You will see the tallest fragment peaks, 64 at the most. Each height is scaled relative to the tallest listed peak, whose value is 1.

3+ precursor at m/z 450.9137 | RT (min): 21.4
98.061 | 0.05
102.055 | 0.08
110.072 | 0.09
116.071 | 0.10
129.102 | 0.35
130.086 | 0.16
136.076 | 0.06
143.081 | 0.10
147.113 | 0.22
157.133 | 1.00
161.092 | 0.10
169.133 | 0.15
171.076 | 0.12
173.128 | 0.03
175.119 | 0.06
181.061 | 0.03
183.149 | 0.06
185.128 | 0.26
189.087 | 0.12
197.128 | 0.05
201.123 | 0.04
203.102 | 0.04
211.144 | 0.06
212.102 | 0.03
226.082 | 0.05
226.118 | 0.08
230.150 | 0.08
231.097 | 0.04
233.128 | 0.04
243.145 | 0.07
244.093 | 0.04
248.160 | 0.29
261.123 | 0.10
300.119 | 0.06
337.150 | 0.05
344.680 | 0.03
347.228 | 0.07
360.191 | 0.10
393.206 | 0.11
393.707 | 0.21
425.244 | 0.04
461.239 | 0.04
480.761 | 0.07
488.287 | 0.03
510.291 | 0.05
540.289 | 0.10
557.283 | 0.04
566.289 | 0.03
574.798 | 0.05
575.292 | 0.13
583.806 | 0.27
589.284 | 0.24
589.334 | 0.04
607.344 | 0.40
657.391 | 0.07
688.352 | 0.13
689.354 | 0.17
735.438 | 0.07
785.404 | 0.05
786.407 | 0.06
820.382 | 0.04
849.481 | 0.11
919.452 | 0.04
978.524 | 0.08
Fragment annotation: 102.055 imm(E); 116.071 y(2)-NH3++; 129.102 y(1)-H2O+; 130.086 y(1)-NH3+; 136.076 imm(Y); 147.113 y(1)+; 157.133 a(2)+; 161.092 int(ST-CO); 171.076 int(ST-H2O); 173.128 int(LS-CO); 185.128 b(2)+; 189.087 int(ST); 201.123 int(LS); 203.102 int(TE-CO); 226.082 int(EN-H2O); 230.150 y(2)-H2O+; 231.097 int(TE); 233.128 int(PY-CO); 243.145 int(NK); 244.093 int(EN); 248.160 y(2)+; 261.123 int(PY); 347.228 y(3)+; 360.191 int(PYV); 425.244 y(7)++; 461.239 int(PYVT); 480.761 y(8)-H2O++; 488.287 int(KPYV); 510.291 y(4)+; 540.289 y(9)++; 574.798 y(10)-H2O++; 575.292 y(10)-NH3++; 583.806 y(10)++; 589.334 y(5)-H2O+; 607.344 y(5)+; 735.438 y(6)+; 849.481 y(7)+; 978.524 y(8)+
Proposed peptide: ALSTENKPYVTK (almost certain, 99%)
Mods: none
Chemical formula: C60H99N15O20
Theoretical neutral mass: 1349.7191 Da
Mass error: +0.1 ppm
Matched intensity: 71%
Bond coverage: 10 of 11
Protein match: Spectrin alpha chain, non-erythrocytic 1 (SPTAN1, A0A671Y1K4)
Protein's organism: Sparus aurata

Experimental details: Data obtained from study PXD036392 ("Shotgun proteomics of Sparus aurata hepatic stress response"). Sampled organism(s): Sparus aurata. Sample conditions: material: liver; trial: net handling; time: 45 days. Enzyme used for proteolysis: trypsin. Recorded on Q Exactive.